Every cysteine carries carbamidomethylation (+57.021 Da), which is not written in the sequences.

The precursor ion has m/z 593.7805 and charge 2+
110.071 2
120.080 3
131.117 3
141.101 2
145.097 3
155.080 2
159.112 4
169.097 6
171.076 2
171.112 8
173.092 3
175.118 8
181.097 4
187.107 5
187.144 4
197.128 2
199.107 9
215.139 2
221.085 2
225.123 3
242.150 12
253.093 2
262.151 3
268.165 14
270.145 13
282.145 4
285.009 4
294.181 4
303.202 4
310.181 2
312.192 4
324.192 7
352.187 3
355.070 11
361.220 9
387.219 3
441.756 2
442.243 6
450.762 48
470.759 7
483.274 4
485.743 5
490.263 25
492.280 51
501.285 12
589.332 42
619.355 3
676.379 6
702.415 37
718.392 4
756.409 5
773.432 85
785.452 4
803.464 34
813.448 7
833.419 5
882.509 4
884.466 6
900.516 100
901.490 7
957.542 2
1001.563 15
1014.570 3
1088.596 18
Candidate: TDHDIADLMR (high)
Calculated monoisotopic mass: 1185.5448 Da
Matched intensity: 3%
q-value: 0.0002
Protein: SteA-like C-terminal domain-containing protein (Rv1697, O33198)
Species: Mycobacterium tuberculosis
Observed mass: 1185.546 Da
Peak identities: 110.071: imm(H), 175.118: y1, 485.743: y8^2+, 718.392: y6, 833.419: y7

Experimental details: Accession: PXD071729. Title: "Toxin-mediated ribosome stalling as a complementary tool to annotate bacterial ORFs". Sample species: Mycobacterium tuberculosis H37Rv. Cleaved with trypsin. Acquisition instrument: Orbitrap Eclipse.